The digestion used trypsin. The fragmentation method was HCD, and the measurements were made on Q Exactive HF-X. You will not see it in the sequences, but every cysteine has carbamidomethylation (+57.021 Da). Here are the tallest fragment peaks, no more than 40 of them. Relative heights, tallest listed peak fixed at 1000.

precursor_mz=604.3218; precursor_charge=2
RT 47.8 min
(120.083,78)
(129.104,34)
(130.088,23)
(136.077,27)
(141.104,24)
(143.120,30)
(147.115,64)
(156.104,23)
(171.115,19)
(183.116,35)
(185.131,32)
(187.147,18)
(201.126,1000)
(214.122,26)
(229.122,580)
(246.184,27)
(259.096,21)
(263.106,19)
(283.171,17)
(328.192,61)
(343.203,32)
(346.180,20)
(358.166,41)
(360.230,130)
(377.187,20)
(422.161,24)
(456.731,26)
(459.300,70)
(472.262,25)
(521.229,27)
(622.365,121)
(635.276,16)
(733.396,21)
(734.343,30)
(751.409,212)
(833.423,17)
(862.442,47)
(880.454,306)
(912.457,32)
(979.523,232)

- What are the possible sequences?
  DIVEEYVNVK
P(correct): 0.99

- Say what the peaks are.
  - 129.104: y1-H2O
- 130.088: y1-NH3
- 136.077: Imm-Y
- 147.115: y1
- 201.126: a2
- 214.122: internal-VN
- 229.122: b2
- 246.184: y2
- 259.096: internal-EE
- 328.192: b3
- 343.203: y3-NH3
- 358.166: internal-VEE
- 360.230: y3
- 377.187: internal-YVN
- 422.161: internal-EEY
- 459.300: y4
- 521.229: internal-VEEY
- 622.365: y5
- 733.396: y6-H2O
- 751.409: y6
- 862.442: y7-H2O
- 880.454: y7
- 979.523: y8